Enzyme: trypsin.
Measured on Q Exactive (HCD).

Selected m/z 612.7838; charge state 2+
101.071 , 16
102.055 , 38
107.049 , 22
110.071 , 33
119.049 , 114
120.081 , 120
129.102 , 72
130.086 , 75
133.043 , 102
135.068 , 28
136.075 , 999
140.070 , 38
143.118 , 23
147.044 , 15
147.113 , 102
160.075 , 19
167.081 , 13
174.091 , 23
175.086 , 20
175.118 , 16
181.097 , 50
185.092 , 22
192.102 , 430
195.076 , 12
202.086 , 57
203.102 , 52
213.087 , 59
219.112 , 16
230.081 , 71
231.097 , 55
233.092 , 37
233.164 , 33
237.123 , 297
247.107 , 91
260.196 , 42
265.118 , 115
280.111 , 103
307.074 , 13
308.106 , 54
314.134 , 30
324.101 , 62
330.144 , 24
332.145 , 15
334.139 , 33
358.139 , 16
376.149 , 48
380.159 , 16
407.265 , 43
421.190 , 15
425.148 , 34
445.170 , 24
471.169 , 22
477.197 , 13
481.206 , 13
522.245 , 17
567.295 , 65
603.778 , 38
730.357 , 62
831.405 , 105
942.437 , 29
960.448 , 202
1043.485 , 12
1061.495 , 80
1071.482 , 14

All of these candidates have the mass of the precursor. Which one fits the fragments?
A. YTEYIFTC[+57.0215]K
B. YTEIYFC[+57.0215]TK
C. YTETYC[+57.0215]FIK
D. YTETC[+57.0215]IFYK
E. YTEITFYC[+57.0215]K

(C)
Series b and y, matched ions: 5 for A, 5 for B, 9 for C, 6 for D and 5 for E.

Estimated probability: 99%
Peak labels:
- 102.055: immonium E
- 120.081: immonium F
- 129.102: y1-H2O
- 130.086: y1-NH3
- 133.043: immonium C(cam)
- 136.075: immonium Y
- 147.113: y1
- 203.102: int(TE-CO)
- 213.087: int(TE-H2O)
- 231.097: int(TE)
- 237.123: a2
- 247.107: b2-H2O
- 260.196: y2
- 265.118: b2
- 280.111: int(C[+57.0215]F-CO)
- 308.106: int(C[+57.0215]F)
- 314.134: int(TET-H2O)
- 324.101: int(YC[+57.0215])
- 332.145: int(TET)
- 376.149: b3-H2O
- 407.265: y3
- 421.190: int(C[+57.0215]FI)
- 425.148: int(TYC[+57.0215])
- 471.169: int(YC[+57.0215]F)
- 477.197: b4-H2O
- 522.245: y8-H2O++
- 567.295: y4
- 603.778: parent-H2O++
- 730.357: y5
- 831.405: y6
- 942.437: y7-H2O
- 960.448: y7
- 1043.485: y8-H2O
- 1061.495: y8